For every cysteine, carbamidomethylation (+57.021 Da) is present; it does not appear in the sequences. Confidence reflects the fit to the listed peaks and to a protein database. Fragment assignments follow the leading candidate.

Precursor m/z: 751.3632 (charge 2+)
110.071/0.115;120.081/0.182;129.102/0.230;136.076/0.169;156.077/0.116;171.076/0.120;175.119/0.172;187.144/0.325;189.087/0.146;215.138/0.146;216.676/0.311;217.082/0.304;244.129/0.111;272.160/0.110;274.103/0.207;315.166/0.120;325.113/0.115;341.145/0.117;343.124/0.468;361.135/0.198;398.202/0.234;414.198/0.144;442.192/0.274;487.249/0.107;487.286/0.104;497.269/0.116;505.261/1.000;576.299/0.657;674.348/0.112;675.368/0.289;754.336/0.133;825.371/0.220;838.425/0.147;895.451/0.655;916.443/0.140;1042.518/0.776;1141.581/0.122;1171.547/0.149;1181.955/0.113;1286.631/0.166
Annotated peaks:
120.08	F immonium
129.10	y1-H2O
136.08	Y immonium
189.09	a2
217.08	b2
244.13	internal GSV
274.10	b3
343.12	b4-H2O
361.14	b4
442.19	b5-H2O
487.25	y5-H2O
505.26	y5
576.30	y6
675.37	y7
838.43	y8
895.45	y9
1042.52	y10
1141.58	y11
Proposed sequence: TDGSVFGYVAPSSSK - very high
Modified residues: none
Elemental formula: C66H100N16O24
Calculated mass: 1500.7096 Da
Bond coverage: 9 of 14
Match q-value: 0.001
Source protein: Uncharacterized protein (A0A0F7SFN9)
Neutral mass: 1500.712 Da
Order not fixed by the main ion series: T1-D2, P11-K15

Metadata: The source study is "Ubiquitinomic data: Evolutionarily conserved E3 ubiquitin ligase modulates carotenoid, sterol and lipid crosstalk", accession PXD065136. Organism(s): Phaffia rhodozyma. The sample: strain: CBS 6938; genotype: wild type; material: cells; time: 12 h culture; extract: K-ε-GG ubiquitin remnant peptide enrichment. Protein digestion was performed with trypsin. MS/MS on Q Exactive HF-X, fragmentation by HCD.